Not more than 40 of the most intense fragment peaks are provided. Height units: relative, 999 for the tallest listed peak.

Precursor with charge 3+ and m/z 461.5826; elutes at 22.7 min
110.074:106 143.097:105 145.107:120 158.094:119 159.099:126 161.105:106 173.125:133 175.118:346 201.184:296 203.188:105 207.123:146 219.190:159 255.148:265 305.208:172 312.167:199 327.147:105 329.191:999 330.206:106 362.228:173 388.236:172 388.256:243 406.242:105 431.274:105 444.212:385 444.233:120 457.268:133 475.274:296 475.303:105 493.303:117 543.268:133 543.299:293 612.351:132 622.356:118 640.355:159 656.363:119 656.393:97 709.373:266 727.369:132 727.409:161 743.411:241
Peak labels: [(175.118, "y1 +R"), (329.191, "y3 +GP"), (444.212, "y4 +D"), (656.363, "y6 +LV"), (743.411, "y7 +S"), (640.355, "b3 +[iTRAQ8plex]-TSF"), (158.094, "y1-NH3"), (255.148, "y2-NH3"), (312.167, "y3-NH3"), (475.274, "b2-H2O"), (622.356, "b3-H2O"), (709.373, "b4-H2O"), (612.351, "a3"), (305.208, "tag ion")]
Sequence: [iTRAQ8plex]-TSFSLVDGPR, 95%
Mods: an iTRAQ 8-plex tag on the N-terminus; Precursor error: -18.0 ppm; Share of listed intensity explained: 51%; Backbone bonds with an ion: 5 of 9; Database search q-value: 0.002; Organism: Arachis hypogaea

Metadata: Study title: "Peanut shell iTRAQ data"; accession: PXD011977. Origin (species): Arachis hypogaea. Sample details: run type: fraction series; material: shell; extract: high-pH reversed-phase peptide fraction; itraq channels: mixed treatment conditions. The proteins were cleaved with trypsin. MS instrument: TripleTOF 5600.